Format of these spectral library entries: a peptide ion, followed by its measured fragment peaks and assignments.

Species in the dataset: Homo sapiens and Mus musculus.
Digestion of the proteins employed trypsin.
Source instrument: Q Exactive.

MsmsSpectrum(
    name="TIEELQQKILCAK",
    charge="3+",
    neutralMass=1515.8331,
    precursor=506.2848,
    masses=[110.071,115.021,120.080,129.102,130.086,131.117,134.992,136.075,142.031,142.122,143.117,147.112,160.042,169.133,175.118,176.019,178.052,179.036,187.143,192.013,194.030,195.075,197.127,199.179,200.138,210.024,211.008,212.039,213.086,215.138,218.149,225.122,231.096,240.132,241.080,242.148,243.131,257.123,257.159,259.091,262.055,263.038,296.042,321.157,326.169,353.180,354.164,371.190,372.172,434.241,456.059,457.265,457.760,466.272,474.072,482.221,483.272,483.767,500.235,522.813,529.313,547.326,553.250,578.329,587.334,610.275,628.292,633.844,634.342,642.848,651.854,675.420,708.394,785.467,786.452,803.477,851.461,852.448,869.474,914.504,931.532,982.546,1044.625,1045.614],
    heights=[1,2,3,11,6,1,1,2,2,4,3,9,10,3,1,2,23,3,100,1,1,1,2,1,1,16,3,2,1,14,6,1,5,1,4,4,2,1,1,11,5,1,1,9,1,1,3,1,2,7,3,3,4,1,2,2,1,1,1,9,1,5,1,4,5,1,1,2,3,14,22,5,3,1,3,7,2,1,2,3,6,1,3,2],
    assignment=["","","","y1-H2O","y1-NH3","","","","","","","y1","","","","","","","a2","","","","b2-H2O","","y2-H2O","","","","","b2","y2","IE-H2O internal","EE-CO internal","","EE-H2O internal","LQ internal","IE internal","QQ internal","QK internal","EE internal","","","","y3","b3-H2O","ELQ-H2O internal","IEE-H2O internal","ELQ internal","IEE internal","y4","","","y8-NH3(2+)","y8(2+)","","","","","EELQ internal","y9(2+)","","y5","","y10-H2O(2+)","y10(2+)","","","","","y11-H2O(2+)","y11(2+)","y6","y12(2+)","","y7-NH3","y7","","","","y8-NH3","y8","","y9",""]
)
Match confidence: confident, 99%

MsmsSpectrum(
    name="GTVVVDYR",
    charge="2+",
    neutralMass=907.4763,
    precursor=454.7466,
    masses=[68.684,69.045,70.066,72.081,74.061,75.056,84.045,84.081,86.060,86.097,87.056,92.017,96.045,101.071,102.055,104.053,110.072,112.087,113.071,115.087,120.081,129.066,129.102,130.050,130.065,130.087,131.081,136.076,141.066,143.118,146.117,147.113,158.092,159.077,159.091,160.043,161.997,171.113,171.149,172.133,173.128,175.119,178.053,179.081,187.145,191.117,195.112,199.144,200.140,201.123,206.092,210.025,211.009,212.139,213.123,215.139,228.134,230.150,239.162,240.134,250.155,258.145,276.641,278.150,321.155,329.218,338.182,349.023,357.212,357.250,360.219,370.702,375.235,436.181,444.223,445.741,448.895,515.259,535.251,552.278,643.337,651.193,651.346,689.382,738.225,740.390,741.403,750.413],
    heights=[2,2,16,100,6,5,7,9,5,28,2,2,1,3,6,1,4,3,7,1,10,2,13,1,5,3,12,6,6,45,2,4,3,13,2,2,3,6,19,2,5,15,2,1,1,3,3,9,2,2,1,2,3,6,1,2,1,2,6,40,2,12,1,1,5,2,80,2,2,1,1,1,1,1,2,2,2,2,2,35,1,1,41,1,22,2,1,9],
    assignment=["","","","Imm-V","Imm-T","","","","","","","","","","","","","Imm-R-NH3","","","","","","","","","a2","Imm-Y","b2-H2O","","","","y1-NH3","b2","","","","","VV-CO internal","","TV-CO internal","y1","","","","","","VV internal","","TV internal","","","","","","","","a3","","b3-H2O","","b3","y4(2+)","","y2-NH3","a4","y2","","b4","","","","","y3-NH3","","prec-H2O(2+)","","","y4-NH3","y4","","","y5","","","","","y6"]
)
Match confidence: confident, 98%

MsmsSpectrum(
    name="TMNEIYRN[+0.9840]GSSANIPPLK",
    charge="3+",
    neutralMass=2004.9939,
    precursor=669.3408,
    masses=[147.112,157.097,161.074,176.019,178.053,180.048,185.091,185.128,195.112,200.035,205.100,207.096,210.025,211.144,212.021,214.117,216.097,226.081,229.154,232.007,233.094,244.092,246.090,249.159,256.165,260.196,264.986,280.200,308.195,326.206,347.137,357.178,357.248,421.207,426.013,435.199,436.290,441.981,448.186,454.301,459.155,476.179,506.983,532.246,544.242,548.279,567.385,604.270,627.841,648.987,651.993,658.386,660.810,663.666,676.336,677.329,681.428,694.354,695.345,700.861,709.374,752.467,765.915,791.366,821.423,830.437,835.391,839.497,851.361,865.453,869.948,878.450,878.947,887.458,892.940,893.440,935.419,936.446,944.469,952.981,958.467,958.962,964.445,983.547,1049.536,1063.477,1077.528,1093.490,1098.577,1178.585,1206.574,1207.539,1276.595,1292.621,1303.586,1320.616,1439.621,1440.610,1451.674,1452.651],
    heights=[7,86,1,1,10,2,2,2,2,3,77,2,17,2,5,2,3,3,2,3,22,8,2,2,2,2,84,2,7,8,4,3,9,2,3,1,7,2,1,100,2,5,15,2,2,2,4,3,5,1,4,6,3,1,2,2,4,2,2,2,20,3,20,7,2,15,2,2,2,2,2,3,10,69,2,3,2,3,2,6,2,3,5,10,2,2,4,3,3,2,4,10,1,13,3,22,2,2,2,1],
    assignment=["y1","","","","","","","","PP internal","","a2","","","IP internal","","","NE-CO internal","NE-H2O internal","","","b2","NE internal","MN internal","","","y2","","","IPP internal","","b3","NEI internal","y3","","","YRN[+0.9840] internal","y4-H2O","","a4","y4","b4-NH3","b4","","","","IYRN[+0.9840] internal","y5","","y12(2+)","","","","","prec-NH3(3+)","","","y6","","","y13-NH3(2+)","y13(2+)","y7","y14(2+)","","","y15(2+)","","y8","","","","y16-H2O(2+)","y16-NH3(2+)","y16(2+)","","","","","y17-NH3(2+)","y17(2+)","","","","y10","","","","","y11","","","","","","","","b13","","",""]
)
Match confidence: confident, 99%